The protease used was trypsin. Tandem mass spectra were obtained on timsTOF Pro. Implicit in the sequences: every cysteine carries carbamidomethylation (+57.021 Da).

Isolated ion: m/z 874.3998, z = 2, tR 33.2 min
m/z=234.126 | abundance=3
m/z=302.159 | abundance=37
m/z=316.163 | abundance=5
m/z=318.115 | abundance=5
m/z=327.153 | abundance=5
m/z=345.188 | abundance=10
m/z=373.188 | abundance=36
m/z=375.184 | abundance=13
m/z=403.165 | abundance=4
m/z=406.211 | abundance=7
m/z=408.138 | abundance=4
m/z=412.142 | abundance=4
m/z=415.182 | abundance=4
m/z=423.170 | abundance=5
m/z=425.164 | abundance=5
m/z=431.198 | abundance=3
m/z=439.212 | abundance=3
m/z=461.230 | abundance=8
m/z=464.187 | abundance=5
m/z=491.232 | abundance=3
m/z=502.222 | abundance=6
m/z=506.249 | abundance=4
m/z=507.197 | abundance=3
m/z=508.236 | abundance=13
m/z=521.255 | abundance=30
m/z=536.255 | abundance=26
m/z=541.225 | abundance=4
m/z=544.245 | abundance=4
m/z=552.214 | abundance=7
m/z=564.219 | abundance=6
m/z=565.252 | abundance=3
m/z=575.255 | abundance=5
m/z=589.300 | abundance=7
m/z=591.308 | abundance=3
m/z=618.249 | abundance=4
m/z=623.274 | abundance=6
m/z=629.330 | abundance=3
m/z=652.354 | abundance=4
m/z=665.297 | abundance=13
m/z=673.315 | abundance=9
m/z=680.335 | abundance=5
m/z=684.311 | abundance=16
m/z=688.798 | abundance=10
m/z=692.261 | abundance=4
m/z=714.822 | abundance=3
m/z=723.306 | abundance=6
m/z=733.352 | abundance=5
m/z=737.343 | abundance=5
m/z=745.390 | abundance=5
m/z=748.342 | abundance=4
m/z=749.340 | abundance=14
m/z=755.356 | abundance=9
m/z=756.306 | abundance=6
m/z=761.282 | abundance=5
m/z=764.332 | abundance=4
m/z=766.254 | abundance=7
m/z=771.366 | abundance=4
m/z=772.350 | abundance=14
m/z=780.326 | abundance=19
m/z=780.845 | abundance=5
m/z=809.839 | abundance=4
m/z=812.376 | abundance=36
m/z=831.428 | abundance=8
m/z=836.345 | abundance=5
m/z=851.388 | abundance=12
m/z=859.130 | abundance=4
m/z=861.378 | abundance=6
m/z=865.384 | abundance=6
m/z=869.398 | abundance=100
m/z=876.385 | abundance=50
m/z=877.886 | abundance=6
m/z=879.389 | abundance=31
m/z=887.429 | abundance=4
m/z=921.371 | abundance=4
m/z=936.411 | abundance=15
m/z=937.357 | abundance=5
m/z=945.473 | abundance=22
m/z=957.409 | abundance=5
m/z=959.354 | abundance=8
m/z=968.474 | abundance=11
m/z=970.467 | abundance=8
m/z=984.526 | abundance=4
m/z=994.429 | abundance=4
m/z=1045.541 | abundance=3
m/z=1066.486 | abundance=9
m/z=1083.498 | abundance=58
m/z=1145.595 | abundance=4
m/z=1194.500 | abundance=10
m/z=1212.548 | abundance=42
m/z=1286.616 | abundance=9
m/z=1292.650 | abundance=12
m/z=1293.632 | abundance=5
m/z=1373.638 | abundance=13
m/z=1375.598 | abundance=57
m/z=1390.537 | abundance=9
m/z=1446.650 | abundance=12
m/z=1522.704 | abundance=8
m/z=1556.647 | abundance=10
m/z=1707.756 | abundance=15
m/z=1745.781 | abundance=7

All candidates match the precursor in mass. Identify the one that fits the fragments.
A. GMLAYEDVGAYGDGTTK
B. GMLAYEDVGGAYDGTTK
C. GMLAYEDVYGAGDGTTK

B
Matched b and y ions stand at 15 for A, 17 for B and 13 for C.

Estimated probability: 0.99
Assigned peaks: 521.26: y5 | 684.31: y6 | 755.36: y7 | 812.38: y8 | 869.40: y9 | 968.47: y10 | 1083.50: y11 | 1212.55: y12 | 1375.60: y13 | 1446.65: y14 | 302.16: b3 | 373.19: b4 | 536.26: b5 | 665.30: b6 | 780.33: b7 | 879.39: b8 | 936.41: b9 | 737.34: y7-H2O | 851.39: y9-H2O | 1066.49: y11-NH3 | 714.82: y14-H2O 2+ | 771.37: y15-H2O 2+ | 861.38: b8-H2O | 865.38: p-H2O 2+ | 408.14: internal-YED